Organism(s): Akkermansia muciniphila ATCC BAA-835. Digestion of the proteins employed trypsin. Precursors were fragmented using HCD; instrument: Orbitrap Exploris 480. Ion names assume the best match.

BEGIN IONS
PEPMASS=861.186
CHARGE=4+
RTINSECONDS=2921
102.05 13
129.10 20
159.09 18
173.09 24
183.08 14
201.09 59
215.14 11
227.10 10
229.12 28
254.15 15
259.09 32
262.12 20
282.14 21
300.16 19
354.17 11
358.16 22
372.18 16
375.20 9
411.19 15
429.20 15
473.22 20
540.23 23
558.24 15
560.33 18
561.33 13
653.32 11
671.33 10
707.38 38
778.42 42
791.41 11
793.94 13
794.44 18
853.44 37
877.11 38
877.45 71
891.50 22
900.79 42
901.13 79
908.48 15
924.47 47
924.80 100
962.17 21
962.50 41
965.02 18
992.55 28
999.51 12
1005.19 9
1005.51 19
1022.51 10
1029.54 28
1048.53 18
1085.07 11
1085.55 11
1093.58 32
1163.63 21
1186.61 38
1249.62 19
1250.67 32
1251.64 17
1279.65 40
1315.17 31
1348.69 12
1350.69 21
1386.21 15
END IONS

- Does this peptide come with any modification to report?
  No, there is none to report.

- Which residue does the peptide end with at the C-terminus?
  Arginine, written R.

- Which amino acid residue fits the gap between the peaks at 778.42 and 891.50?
  Observed difference: 113.08. Matching residue: leucine or isoleucine (L/I). Residue mass: 113.08.

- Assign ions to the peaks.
  707.38 → y(7)
778.42 → y(8) +A
891.50 → y(9) +L
992.55 → y(10) +T
793.94 → y(14) 2+
908.48 → y(16) 2+ +ND
965.02 → y(17) 2+ +L
1029.54 → y(18) 2+ +E
1093.58 → y(19) 2+ +Q
1186.61 → y(20) 2+ +W
791.41 → y(20) 3+
1279.65 → y(22) 2+ +GE
853.44 → y(22) 3+
1315.17 → y(23) 2+ +A
877.11 → y(23) 3+
1350.69 → y(24) 2+ +A
900.79 → y(24) 3+
1386.21 → y(25) 2+ +A
924.47 → y(25) 3+
962.17 → y(26) 3+ +L
1005.19 → y(27) 3+ +E
201.09 → b(2) +EA
300.16 → b(3) +V
429.20 → b(4) +E
558.24 → b(5) +E
671.33 → b(6) +L
1085.07 → y(19)-NH3 2+
183.08 → b(2)-H2O
282.14 → b(3)-H2O
411.19 → b(4)-H2O
540.23 → b(5)-H2O
653.32 → b(6)-H2O
102.05 → a(1)
173.09 → a(2)
215.14 → int. TL
229.12 → int. VE
259.09 → int. EE
354.17 → int. EEL-H2O
358.16 → int. VEE
372.18 → int. EEL
159.09 → imm. W
794.44 → y(14) 2+ isotope
877.45 → y(23) 3+ isotope
901.13 → y(24) 3+ isotope
924.80 → y(25) 3+ isotope
962.50 → y(26) 3+ isotope
1005.51 → y(27) 3+ isotope

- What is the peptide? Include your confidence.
  EAVEELAAAGEWQELNDRFYKTLAFGTGGLR
Probability correct: 99%
Other possibilities: n/a

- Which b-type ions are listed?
  b2, b3, b4, b5 and b6.